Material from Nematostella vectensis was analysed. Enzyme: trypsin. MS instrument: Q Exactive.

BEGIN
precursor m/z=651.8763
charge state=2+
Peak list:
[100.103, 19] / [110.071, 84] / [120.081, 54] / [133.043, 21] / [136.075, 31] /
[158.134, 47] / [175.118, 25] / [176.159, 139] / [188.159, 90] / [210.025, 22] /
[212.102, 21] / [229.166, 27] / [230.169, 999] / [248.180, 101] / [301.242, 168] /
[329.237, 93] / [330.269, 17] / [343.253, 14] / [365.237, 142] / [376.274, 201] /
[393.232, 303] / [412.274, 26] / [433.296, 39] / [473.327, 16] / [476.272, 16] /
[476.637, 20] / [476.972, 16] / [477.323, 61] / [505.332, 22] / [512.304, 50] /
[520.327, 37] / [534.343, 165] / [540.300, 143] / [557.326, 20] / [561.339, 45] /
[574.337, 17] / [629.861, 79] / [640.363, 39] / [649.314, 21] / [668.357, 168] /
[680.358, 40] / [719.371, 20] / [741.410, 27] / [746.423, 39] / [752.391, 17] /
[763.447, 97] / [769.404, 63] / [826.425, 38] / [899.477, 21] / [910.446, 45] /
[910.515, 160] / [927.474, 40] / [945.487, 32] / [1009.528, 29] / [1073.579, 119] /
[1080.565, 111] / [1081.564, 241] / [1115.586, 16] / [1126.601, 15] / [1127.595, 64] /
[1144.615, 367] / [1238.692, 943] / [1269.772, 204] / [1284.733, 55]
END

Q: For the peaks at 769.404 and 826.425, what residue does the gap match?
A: Observed 57.021, residue mass 57.021, matched to glycine (G).

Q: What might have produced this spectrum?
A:
#1 [+229.1629]-YFQTGTK[+229.1629] (99%)

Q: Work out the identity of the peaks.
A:
y1: 376.274
y2: 477.323
y3: 534.343
y5: 763.447
y6: 910.515
b1: 393.232
b2: 540.300
b3: 668.357
b4: 769.404
b5: 826.425
b6: 927.474
y5-17: 746.423
b6-17: 910.446
a1: 365.237
a2: 512.304
a3: 640.363
a4: 741.410
a6: 899.477
imm. F: 120.081
imm. Y: 136.075
tag ion: 230.169

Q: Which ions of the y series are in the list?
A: y1, y2, y3, y5 and y6.

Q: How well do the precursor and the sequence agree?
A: With a calculated m/z of 651.8765, the error comes to -0.4 ppm.

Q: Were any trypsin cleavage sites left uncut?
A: The peptide contains none.

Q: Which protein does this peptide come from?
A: Uncharacterized protein (NEMVEDRAFT_v1g215413, A7SPH4), residues 523 to 529.